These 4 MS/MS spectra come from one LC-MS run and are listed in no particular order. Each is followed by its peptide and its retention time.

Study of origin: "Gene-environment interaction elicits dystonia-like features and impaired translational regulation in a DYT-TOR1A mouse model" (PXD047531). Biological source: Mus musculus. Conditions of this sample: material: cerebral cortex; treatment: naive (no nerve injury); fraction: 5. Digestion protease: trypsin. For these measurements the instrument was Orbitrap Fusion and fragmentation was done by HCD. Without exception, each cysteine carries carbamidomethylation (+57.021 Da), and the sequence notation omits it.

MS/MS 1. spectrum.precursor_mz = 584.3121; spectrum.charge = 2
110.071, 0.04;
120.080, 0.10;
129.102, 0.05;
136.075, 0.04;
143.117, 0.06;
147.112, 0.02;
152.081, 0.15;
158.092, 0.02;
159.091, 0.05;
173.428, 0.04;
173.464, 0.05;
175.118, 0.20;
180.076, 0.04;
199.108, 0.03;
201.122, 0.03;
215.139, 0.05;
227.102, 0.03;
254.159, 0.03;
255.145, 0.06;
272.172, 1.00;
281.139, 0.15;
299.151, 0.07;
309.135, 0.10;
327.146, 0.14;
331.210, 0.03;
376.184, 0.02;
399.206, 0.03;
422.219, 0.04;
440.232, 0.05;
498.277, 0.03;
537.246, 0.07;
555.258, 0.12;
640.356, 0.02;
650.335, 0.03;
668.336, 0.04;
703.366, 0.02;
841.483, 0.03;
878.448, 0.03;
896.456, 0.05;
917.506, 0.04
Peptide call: [Acetyl]-HFLDIIDPR
Confidence in the match: 0.85
Lower-ranked matches: none close
Labelled peaks:
m/z 272.17: y2
m/z 175.12: y1
m/z 152.08: a1
m/z 327.15: b2
m/z 555.26: b4
m/z 309.14: b2-H2O
m/z 120.08: immonium F
m/z 537.25: b4-H2O
m/z 299.15: a2
m/z 255.15: y2-NH3
m/z 896.46: b7
m/z 440.23: b3
m/z 422.22: b3-H2O
m/z 180.08: b1
m/z 668.34: b5
m/z 110.07: immonium H
m/z 841.48: y7
m/z 650.34: b5-H2O
m/z 878.45: b7-H2O
m/z 158.09: y1-NH3
Recorded at 36.1 min

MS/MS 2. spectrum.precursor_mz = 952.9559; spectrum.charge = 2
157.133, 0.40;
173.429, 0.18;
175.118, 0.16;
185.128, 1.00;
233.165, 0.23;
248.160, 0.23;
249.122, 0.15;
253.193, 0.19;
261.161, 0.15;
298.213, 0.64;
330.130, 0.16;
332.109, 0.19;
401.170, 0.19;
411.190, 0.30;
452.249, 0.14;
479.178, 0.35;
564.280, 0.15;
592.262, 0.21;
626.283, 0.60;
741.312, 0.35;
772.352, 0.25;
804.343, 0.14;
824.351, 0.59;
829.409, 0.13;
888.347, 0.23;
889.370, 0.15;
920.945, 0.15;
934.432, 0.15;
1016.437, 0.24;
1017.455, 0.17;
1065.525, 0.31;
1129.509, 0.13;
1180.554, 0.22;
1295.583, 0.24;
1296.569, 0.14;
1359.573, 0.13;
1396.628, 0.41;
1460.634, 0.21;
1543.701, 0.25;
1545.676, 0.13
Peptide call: LAIFTDDIKM[Oxidation]DSQM[Dioxidation]TK
Confidence in the match: 0.90
Lower-ranked matches: none close
Labelled peaks:
m/z 185.13: b2
m/z 298.21: b3
m/z 626.28: y5
m/z 1396.63: y12-CH4SO
m/z 157.13: a2
m/z 479.18: int. FTDD
m/z 741.31: y6
m/z 1065.53: y9-CH4SO
m/z 411.19: y3
m/z 1543.70: y13-CH4SO
m/z 772.35: y13-CH4SO++
m/z 1016.44: y8
m/z 1295.58: y11-CH4SO
m/z 233.17: int. IF-CO
m/z 248.16: y2
m/z 888.35: y7
m/z 1180.55: y10-CH4SO
m/z 1460.63: y12
m/z 332.11: int. TDD
m/z 249.12: int. FT
m/z 261.16: int. IF
m/z 804.34: y13++
m/z 1359.57: y11
m/z 1129.51: y9
Recorded at 29.6 min

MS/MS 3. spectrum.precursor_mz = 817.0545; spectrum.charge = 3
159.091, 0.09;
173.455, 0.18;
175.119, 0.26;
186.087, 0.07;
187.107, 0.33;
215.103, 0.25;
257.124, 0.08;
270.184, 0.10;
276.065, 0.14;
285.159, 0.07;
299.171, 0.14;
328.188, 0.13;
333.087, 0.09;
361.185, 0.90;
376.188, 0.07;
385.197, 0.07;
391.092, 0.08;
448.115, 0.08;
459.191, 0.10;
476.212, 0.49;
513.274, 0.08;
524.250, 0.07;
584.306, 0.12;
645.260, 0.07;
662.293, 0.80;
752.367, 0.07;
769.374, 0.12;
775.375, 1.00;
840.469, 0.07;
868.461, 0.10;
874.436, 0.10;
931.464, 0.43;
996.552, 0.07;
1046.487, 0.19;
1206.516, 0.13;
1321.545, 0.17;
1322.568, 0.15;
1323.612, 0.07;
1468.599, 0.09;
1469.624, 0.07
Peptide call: DVLGQAQGVLFDCDGVLWN[Deamidated]GER
Confidence in the match: 0.99
Lower-ranked matches: none close
Labelled peaks:
m/z 775.38: y6
m/z 361.19: y3
m/z 662.29: y5
m/z 476.21: y4
m/z 931.46: y8
m/z 187.11: a2
m/z 175.12: y1
m/z 215.10: b2
m/z 1046.49: y9
m/z 1321.55: y11
m/z 299.17: int. LGQ
m/z 276.07: int. DC
m/z 1206.52: y10
m/z 328.19: b3
m/z 769.37: b8
m/z 584.31: b6
m/z 874.44: y7
m/z 270.18: int. VLG
m/z 868.46: b9
m/z 459.19: y4-NH3
m/z 1468.60: y12
m/z 159.09: immonium W
m/z 333.09: int. CDG
m/z 513.27: b5
m/z 448.12: int. DCDG
m/z 257.12: int. GQA
m/z 391.09: int. DCD
m/z 376.19: int. LFD
m/z 645.26: y5-NH3
m/z 186.09: int. GQ
m/z 285.16: int. QGV
m/z 752.37: b8-NH3
Recorded at 39.7 min

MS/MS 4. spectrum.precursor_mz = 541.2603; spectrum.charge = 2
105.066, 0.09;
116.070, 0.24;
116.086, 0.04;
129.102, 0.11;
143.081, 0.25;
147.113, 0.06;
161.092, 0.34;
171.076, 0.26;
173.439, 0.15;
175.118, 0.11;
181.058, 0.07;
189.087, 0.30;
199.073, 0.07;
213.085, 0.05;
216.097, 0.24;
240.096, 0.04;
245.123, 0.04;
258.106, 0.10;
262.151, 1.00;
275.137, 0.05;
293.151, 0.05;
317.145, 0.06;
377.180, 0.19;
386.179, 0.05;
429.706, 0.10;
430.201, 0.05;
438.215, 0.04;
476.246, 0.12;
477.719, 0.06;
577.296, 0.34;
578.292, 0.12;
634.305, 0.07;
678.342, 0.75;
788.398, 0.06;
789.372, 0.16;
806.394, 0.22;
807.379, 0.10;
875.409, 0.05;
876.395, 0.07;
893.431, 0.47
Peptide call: STSQTTVDSR
Confidence in the match: 0.99
Lower-ranked matches: none close
Labelled peaks:
m/z 262.15: y2
m/z 678.34: y6
m/z 893.43: y8
m/z 161.09: a2
m/z 577.30: y5
m/z 189.09: b2
m/z 171.08: b2-H2O
m/z 216.10: int. SQ
m/z 806.39: y7
m/z 377.18: y3
m/z 789.37: y7-NH3
m/z 476.25: y4
m/z 175.12: y1
m/z 258.11: b3-H2O
m/z 876.40: y8-NH3
m/z 788.40: y7-H2O
m/z 317.15: int. TSQ
m/z 438.22: y8-H2O++
m/z 245.12: y2-NH3
Recorded at 16.4 min